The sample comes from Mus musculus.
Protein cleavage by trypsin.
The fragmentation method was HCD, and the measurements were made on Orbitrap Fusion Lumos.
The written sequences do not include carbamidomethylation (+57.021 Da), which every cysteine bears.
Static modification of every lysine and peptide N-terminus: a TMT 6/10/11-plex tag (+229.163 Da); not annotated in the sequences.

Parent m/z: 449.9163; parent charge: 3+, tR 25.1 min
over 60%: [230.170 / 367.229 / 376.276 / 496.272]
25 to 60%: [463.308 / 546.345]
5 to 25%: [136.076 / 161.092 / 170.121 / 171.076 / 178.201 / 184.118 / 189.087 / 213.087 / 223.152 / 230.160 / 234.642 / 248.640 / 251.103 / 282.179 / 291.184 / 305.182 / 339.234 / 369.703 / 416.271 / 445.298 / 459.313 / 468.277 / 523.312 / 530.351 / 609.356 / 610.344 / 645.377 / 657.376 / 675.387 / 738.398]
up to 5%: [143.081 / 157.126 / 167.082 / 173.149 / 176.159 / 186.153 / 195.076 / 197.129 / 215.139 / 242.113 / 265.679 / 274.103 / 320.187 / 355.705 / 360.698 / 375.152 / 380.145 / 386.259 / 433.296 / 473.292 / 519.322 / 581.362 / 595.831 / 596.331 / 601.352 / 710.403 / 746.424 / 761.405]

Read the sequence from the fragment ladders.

From precursor m/z 449.9163 and charge 3+, the neutral mass comes to 1346.727 Da.

In the y series, reading runs from the C-terminus and begins at water plus a proton (19.018):
y1 376.276: +357.258 = K(+229.16)
y2 463.308: +87.032 = S
y3 610.344: +147.036 = M(+15.99)
Mass difference, last y ion to MH+: 737.39 = an unread stretch

b ions in order from the N-terminus, measured from a proton (1.007):
b1 367.229: +366.222 = H with the terminal +229.16
b2 496.272: +129.043 = E
b3 609.356: +113.084 = L/I
b4 738.398: +129.042 = E
The last b ion falls 591.33 short of MH+ minus water, which corresponds to an unread stretch

Matched peptide: HELEM[Oxidation]SK. Calculated mass: 1346.727 Da. The ladders do not distinguish L from I.

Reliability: secure, 99%
Fragment assignments: 496.272 [b(2)], 376.276 [y(1)], 367.229 [b(1)], 230.170 [intact tag], 463.308 [y(2)], 546.345 [y(3)-CH4SO], 248.640 [b(2)^2], 609.356 [b(3)], 675.387 [y(4)-CH4SO], 339.234 [a(1)], 738.398 [b(4)], 305.182 [b(3)^2], 468.277 [a(2)], 445.298 [y(2)-H2O], 223.152 [y(2)-H2O^2], 610.344 [y(3)], 184.118 [b(1)^2], 369.703 [b(4)^2], 360.698 [b(4)-H2O^2], 581.362 [a(3)], 710.403 [a(4)]